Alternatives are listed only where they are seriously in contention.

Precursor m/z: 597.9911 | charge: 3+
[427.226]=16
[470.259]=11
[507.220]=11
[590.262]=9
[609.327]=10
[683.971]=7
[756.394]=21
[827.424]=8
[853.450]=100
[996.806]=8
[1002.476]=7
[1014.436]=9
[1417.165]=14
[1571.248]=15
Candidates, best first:
#1 LGVAEVQELPFFDTVK (90%)
Mods: none | Chemical formula: C84H130N18O25 | Calculated mass: 1790.9455 Da | Matched intensity: 64% | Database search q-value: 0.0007 | Residues whose order the peaks leave open: L1-E5, V6-L9, F12-K16
Peak identities:
ion	m/z
y5+	609.327
y6+ +F	756.394
y7+ +P	853.450
y7++	427.226
b5+	470.259

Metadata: The sample is from Arabidopsis thaliana. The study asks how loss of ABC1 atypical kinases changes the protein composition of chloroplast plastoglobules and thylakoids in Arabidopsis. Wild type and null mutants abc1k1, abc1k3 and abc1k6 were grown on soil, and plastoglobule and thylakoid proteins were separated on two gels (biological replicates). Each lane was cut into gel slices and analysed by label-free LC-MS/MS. Protein cleavage by trypsin. Acquisition was done on Q Exactive.